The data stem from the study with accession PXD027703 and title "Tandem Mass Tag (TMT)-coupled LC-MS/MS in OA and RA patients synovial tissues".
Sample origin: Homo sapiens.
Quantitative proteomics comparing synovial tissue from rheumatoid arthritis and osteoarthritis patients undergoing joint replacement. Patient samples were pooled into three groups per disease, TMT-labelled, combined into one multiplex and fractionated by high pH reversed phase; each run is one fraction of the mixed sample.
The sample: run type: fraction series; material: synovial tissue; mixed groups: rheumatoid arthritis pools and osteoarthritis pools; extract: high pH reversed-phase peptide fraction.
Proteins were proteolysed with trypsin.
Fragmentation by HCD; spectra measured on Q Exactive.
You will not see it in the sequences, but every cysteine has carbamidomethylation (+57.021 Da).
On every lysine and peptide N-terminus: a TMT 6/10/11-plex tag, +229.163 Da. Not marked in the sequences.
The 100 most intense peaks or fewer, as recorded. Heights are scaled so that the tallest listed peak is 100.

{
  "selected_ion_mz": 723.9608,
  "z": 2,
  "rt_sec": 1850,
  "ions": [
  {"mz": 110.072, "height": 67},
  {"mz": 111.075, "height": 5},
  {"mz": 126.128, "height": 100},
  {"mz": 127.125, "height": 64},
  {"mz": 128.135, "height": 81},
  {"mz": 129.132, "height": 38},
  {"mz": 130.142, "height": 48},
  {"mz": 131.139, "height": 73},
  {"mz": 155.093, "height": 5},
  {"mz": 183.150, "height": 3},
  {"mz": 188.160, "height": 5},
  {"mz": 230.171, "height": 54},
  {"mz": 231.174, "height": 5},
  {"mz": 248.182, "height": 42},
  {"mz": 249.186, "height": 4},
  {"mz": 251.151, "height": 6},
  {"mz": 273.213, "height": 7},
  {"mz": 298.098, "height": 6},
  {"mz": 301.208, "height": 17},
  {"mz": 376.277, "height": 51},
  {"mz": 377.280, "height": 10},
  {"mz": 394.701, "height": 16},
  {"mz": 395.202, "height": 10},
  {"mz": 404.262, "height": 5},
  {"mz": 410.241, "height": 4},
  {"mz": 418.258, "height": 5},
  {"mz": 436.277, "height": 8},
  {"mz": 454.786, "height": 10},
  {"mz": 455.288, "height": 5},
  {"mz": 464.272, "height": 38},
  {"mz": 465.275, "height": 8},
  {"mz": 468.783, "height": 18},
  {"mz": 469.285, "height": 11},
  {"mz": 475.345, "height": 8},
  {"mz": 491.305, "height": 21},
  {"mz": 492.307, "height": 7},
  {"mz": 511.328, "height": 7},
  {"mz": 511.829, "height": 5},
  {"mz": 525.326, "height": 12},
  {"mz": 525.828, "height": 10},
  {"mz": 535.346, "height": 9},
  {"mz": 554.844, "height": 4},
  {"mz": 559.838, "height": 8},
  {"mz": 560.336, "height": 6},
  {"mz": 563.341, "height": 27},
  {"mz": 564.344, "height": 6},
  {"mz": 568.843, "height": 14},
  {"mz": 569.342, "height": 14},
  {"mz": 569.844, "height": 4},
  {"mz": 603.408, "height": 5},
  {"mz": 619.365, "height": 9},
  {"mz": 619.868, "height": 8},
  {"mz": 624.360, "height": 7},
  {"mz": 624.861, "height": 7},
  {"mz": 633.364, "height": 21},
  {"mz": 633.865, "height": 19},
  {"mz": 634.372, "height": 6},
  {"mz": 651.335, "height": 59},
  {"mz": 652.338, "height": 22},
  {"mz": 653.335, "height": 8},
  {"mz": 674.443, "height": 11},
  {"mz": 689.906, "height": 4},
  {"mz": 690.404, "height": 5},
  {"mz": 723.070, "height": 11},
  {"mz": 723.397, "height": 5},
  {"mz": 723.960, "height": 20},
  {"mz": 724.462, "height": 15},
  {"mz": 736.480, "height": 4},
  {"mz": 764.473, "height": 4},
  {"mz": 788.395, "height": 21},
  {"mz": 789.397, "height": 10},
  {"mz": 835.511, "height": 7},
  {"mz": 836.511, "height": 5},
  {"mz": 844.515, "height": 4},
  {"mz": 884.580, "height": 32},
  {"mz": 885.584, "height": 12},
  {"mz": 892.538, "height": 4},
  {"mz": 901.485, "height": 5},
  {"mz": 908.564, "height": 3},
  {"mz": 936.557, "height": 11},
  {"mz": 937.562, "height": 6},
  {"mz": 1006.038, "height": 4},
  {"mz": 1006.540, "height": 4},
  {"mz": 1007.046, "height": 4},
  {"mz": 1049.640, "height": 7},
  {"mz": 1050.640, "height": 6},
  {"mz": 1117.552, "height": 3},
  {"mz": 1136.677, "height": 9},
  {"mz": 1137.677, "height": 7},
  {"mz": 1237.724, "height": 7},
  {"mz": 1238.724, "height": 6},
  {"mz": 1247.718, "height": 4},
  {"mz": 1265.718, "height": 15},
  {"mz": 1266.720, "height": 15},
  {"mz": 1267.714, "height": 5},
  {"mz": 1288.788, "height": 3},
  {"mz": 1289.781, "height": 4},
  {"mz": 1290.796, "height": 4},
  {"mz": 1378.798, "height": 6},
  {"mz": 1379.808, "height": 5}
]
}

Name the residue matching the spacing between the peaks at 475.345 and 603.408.
For a gap of 128.063, the match is glutamine (Q), with residue mass 128.059.

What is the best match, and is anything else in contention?
* AYVPIAQVK (99%)

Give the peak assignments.
reporter ion (126.128) | reporter ion (128.135) | reporter ion (131.139) | reporter ion (127.125) | whole tag (230.171) | y1 (376.277) | reporter ion (130.142) | reporter ion (129.132) | b2 (464.272) | y6 (884.580) | b3 (563.341) | parent^2 (723.960) | b1 (301.208) | parent^2 M+1 (724.462) | y6 M+1 (885.584) | y4 (674.443) | y1 M+1 (377.280) | a3 (535.346) | y2 (475.345) | b2 M+1 (465.275) | a2 (436.277) | a1 (273.213) | b3 M+1 (564.344) | y3 (603.408) | whole tag M+1 (231.174) | b6 (844.515) | int. PIAQ (410.241)

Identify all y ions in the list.
y1, y2, y3, y4 and y6.

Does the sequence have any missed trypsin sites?
The peptide contains none.

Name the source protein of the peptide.
Transmembrane glycoprotein NMB (GPNMB, Q14956), residues 219 to 227.

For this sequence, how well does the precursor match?
The mass error is +4.1 ppm, as the calculated m/z is 723.9579.